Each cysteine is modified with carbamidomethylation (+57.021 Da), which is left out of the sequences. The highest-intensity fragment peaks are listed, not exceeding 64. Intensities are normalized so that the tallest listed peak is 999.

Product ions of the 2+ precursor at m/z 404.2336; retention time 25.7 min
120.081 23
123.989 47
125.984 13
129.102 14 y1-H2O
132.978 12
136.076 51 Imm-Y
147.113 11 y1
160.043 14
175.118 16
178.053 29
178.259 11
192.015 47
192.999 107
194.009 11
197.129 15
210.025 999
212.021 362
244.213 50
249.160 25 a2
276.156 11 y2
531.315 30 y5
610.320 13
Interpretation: YLAAIEK, probability 90%
Molecular formula: C38H62N8O11; Monoisotopic mass: 806.4538 Da; Precursor error: -1.4 ppm; Share of listed intensity explained: 7%; Cleavages seen: 3 of 6; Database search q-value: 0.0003; Protein match: Nuclear pore complex protein Nup50 (Nup50l, Q3V2K7); Residues: 181-187; Residues whose order the peaks leave open: Y1-L2, A3-I5

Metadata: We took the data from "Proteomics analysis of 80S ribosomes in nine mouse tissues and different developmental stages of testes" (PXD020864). The sample was taken from Mus musculus. Sample details: material: testis; time: 4 weeks postnatal; extract: 80S ribosome (monosome) proteins. The protease used was trypsin. Spectra from Orbitrap Fusion Lumos, fragmentation method HCD.